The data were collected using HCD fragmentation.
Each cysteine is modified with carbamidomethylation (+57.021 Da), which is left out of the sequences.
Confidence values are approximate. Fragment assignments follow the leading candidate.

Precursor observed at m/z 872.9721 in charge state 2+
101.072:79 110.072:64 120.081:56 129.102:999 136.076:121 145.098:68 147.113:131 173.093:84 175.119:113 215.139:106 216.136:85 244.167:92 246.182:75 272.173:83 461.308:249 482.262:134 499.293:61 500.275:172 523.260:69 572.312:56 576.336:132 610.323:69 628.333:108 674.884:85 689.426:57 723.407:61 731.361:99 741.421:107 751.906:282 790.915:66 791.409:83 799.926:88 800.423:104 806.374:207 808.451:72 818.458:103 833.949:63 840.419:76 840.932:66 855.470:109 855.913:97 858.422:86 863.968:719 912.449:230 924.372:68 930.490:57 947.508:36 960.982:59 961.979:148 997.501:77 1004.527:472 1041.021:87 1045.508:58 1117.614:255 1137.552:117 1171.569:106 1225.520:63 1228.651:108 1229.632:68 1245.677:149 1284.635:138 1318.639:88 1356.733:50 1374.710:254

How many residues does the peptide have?
15 amino acid residues.

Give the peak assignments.
y1 +K = 147.113, y2 +V = 246.182, y4 +SK = 461.308, y5 +D = 576.336, y6 +I = 689.426, y7 +E = 818.458, y8 +E = 947.508, y9 +G = 1004.527, y10 +L = 1117.614, y11 +Q = 1245.677, y12 +E = 1374.710, y13++ +K = 751.906, y14++ +L = 808.451, b4 = 500.275, b5 +Q = 628.333, b6 +L = 741.421, b11 = 1284.635, b14++ +SKV = 799.926, y1-H2O = 129.102, y8-NH3 = 930.490, y11-NH3 = 1228.651, b4-H2O = 482.262, b5-H2O = 610.323, b6-H2O = 723.407, b14-H2O++ = 790.915, b14-NH3++ = 791.409, a2 = 215.139, precursor-H2O++ = 863.968, internal SK = 216.136, immonium Q = 101.072, b14++ M+1 = 800.423

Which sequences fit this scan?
{"ELKEQLGEEIDSKVK": "99%"}

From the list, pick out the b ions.
b4, b5, b6, b11 and b14.

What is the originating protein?
Nucleolar RNA helicase 2 (DDX21, Q9NR30), residues 656 to 670.

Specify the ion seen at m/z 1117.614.
m/z 1117.614 corresponds to y10, i.e. the last 10 residues (LGEEIDSKVK), charge 1+.